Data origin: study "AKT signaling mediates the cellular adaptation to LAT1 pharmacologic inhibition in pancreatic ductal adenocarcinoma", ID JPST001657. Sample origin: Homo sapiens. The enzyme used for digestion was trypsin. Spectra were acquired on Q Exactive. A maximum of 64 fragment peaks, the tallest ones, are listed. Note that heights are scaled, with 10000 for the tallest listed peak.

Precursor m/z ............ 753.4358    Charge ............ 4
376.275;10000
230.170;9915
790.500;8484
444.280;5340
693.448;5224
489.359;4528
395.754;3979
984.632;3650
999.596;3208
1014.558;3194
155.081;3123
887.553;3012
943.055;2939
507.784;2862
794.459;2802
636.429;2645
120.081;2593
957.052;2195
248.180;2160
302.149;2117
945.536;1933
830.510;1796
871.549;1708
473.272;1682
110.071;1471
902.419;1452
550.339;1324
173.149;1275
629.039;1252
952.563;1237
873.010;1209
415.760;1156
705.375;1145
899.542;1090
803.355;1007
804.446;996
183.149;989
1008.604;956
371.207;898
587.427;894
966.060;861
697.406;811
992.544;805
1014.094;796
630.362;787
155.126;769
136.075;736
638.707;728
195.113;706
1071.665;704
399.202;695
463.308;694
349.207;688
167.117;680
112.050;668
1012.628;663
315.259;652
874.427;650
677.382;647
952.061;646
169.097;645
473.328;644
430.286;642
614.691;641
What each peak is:
120.08 → immonium F
155.08 → int GP
167.12 → int PP-CO
169.10 → int PA
195.11 → int PP
230.17 → intact tag
302.15 → int PGF
376.28 → y1+
395.75 → y5++
399.20 → int PPGF
415.76 → b3++
444.28 → y6++
473.27 → b4++
489.36 → y2+
507.78 → b5-H3PO4++
587.43 → b1+
636.43 → y3+
693.45 → y4+
790.50 → y5+
830.51 → b3+
873.01 → b12-H3PO4++
887.55 → y6+
945.54 → b4+
957.05 → b14-H3PO4++
1014.56 → b5-H3PO4+
1071.67 → y8+
Possible identities: {"[TMT6plex]-K[TMT6plex]QDDS[Phospho]PPRPIIGPALPPGFIK[TMT6plex]": "99%"}
PTMs: a TMT 6/10/11-plex tag on the N-terminus, a TMT 6/10/11-plex tag on K1, phosphorylation on S5 and a TMT 6/10/11-plex tag on K21 | Elemental formula: C128[13C]12H228N30[15N]3O37P | Precursor error: +3.8 ppm | Share of listed intensity explained: 64% | Protein match: GPALPP motifs-containing protein 1 (GPALPP1, Q8IXQ4) | Protein's organism: Homo sapiens | Precursor neutral mass: 3009.714 Da | Residues whose order the peaks leave open: Q2-D3, S5-P13, A14-L15